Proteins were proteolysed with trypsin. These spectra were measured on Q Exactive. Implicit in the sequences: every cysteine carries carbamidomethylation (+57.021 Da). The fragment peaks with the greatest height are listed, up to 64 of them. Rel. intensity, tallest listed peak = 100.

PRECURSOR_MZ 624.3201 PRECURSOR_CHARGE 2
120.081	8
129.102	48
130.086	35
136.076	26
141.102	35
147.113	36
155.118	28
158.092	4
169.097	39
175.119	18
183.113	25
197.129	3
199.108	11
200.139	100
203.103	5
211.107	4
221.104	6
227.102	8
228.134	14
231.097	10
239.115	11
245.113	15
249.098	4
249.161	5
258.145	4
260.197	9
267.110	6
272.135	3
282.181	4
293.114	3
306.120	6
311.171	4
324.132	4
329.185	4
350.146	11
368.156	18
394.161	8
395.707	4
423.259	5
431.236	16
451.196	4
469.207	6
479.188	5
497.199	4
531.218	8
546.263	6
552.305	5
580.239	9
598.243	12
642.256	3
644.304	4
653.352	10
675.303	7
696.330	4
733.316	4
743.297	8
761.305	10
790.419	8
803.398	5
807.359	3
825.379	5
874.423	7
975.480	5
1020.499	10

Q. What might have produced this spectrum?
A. NITEHTEYIK [very high]

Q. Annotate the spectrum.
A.
mz,ion
129.102,y(1)-H2O+
130.086,y(1)-NH3+
136.076,Imm-Y
147.113,y(1)+
200.139,a(2)+
211.107,b(2)-NH3+
228.134,b(2)+
260.197,y(2)+
311.171,b(3)-H2O+
329.185,b(3)+
350.146,int. TEH-H2O
368.156,int. TEH
394.161,int. TEY
395.707,y(6)++
423.259,y(3)+
469.207,int. TEHT
497.199,int. EHTE
531.218,int. HTEY
552.305,y(4)+
653.352,y(5)+
696.330,b(6)+
790.419,y(6)+
807.359,b(7)-H2O+
825.379,b(7)+
1020.499,y(8)+

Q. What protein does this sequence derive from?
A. Uncharacterized protein (TDE_0554, Q73Q89), residues 120 to 129.